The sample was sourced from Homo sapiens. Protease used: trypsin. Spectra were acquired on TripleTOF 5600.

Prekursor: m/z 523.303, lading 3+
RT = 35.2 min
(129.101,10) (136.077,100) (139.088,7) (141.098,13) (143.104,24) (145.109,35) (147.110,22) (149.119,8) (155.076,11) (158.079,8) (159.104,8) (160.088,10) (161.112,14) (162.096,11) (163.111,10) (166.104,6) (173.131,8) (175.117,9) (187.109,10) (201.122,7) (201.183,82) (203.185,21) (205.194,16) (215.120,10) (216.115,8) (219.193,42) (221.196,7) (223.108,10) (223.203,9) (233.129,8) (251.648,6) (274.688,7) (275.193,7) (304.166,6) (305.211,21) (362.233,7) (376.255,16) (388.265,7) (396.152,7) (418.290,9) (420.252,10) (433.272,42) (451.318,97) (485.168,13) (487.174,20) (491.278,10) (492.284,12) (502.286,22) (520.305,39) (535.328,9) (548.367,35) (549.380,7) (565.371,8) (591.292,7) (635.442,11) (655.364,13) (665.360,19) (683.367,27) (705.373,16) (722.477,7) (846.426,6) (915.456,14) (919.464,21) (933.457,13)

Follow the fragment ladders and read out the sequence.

In neutral form, the 3+ precursor at m/z 523.303 has a mass of 1566.887 Da.

y ladder, starting at 19.018 for water plus a proton, read from the C-terminus:
y1 451.318: +432.300 = K(+304.21)
y3 635.442: +184.124 = a mass that would fit A + L/I
y4 722.477: +87.035 = S
From the last y ion to the whole peptide (MH+): 845.42 = an unread stretch

The b ions, taken from the N-terminus, build up from a proton (1.007):
b1 433.272: +432.265 = Q with the terminal +304.21
b2 520.305: +87.033 = S
b3 683.367: +163.062 = Y
b4 846.426: +163.059 = Y
b5 933.457: +87.031 = S
Remaining mass between the last b ion and MH+ - H2O: 616.43 = an unread stretch

So far the sequence reads [iTRAQ8plex]-QSYYS{184.124}K[iTRAQ8plex], with masses in place of the unread parts.

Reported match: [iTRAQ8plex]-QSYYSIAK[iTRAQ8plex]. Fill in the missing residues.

- IA: calculated 184.121, observed 184.124
The whole peptide comes to 1566.887 Da, against 1566.887 measured.

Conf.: very strong
Peak labels: Y immonium at 136.077, cleaved tag at 305.211, b1 at 433.272, y1 at 451.318, b2-H2O at 502.286, b2 at 520.305, y3 at 635.442, a3 at 655.364, b3-H2O at 665.360, b3 at 683.367, y4 at 722.477, b4 at 846.426, b5-H2O at 915.456, b5 at 933.457